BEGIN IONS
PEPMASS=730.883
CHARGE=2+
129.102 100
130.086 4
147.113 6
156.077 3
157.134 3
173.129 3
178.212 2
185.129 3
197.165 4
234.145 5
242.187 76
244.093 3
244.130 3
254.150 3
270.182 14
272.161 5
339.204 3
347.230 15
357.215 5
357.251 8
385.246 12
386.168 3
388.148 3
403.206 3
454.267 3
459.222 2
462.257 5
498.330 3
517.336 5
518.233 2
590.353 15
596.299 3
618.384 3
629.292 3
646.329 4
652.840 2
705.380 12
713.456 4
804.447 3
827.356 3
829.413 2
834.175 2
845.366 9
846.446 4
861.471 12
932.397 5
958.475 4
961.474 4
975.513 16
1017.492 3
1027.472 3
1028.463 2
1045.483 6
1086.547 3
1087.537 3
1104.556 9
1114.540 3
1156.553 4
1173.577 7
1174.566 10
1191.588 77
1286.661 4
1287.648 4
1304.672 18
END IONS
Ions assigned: no assignments
Proposed sequence: unassigned
Observed mass: 1459.751 Da

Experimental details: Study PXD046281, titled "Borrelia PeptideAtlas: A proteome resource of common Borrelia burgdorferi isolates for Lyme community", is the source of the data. The sample under study is from Borreliella burgdorferi. The sample: run type: fraction series; strain: B31-5A4; extract: total proteome, high pH reversed-phase fractionation; fraction: fraction 9.